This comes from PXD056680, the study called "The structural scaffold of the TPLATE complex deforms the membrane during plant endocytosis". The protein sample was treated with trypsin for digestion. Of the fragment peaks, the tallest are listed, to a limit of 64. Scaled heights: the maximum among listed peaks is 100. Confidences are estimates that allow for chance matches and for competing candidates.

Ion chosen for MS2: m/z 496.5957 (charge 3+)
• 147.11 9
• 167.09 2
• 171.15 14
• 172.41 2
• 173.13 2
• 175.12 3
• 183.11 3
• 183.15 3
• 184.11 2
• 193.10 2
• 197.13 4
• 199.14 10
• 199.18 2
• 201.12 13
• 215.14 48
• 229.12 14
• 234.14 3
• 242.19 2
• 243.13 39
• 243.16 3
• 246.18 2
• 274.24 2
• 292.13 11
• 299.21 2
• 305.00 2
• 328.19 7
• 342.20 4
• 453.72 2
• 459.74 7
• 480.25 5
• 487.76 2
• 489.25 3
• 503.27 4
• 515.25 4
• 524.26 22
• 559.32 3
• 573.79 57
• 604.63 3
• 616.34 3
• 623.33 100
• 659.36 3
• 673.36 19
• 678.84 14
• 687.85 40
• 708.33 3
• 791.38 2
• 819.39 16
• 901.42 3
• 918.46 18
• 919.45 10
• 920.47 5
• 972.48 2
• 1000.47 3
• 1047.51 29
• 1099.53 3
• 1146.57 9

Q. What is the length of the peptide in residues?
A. The peptide is 12 residues long.

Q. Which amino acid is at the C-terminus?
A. Lysine, written K.

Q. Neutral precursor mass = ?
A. 1486.765 Da [(m/z − 1.00728) × 3].

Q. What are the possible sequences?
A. LEVVEVC(cam)RPC(cam)VK
Estimated confidence: 99%

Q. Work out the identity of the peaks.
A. 623.33 (y10(2+)), 573.79 (y9(2+)), 215.14 (a2), 687.85 (y11(2+)), 243.13 (b2), 1047.51 (y8), 524.26 (y8(2+)), 918.46 (y7), 819.39 (y6), 171.15 (VV-28 internal), 678.84 (y11-18(2+)), 229.12 (EV internal), 201.12 (EV-28 internal), 199.14 (VV internal), 1146.57 (y9), 147.11 (y1), 328.19 (EVV internal), 459.74 (y7(2+)), 515.25 (y8-18(2+)), 503.27 (y4), 342.20 (b3), 659.36 (y5), 246.18 (y2)

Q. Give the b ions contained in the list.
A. b2 and b3.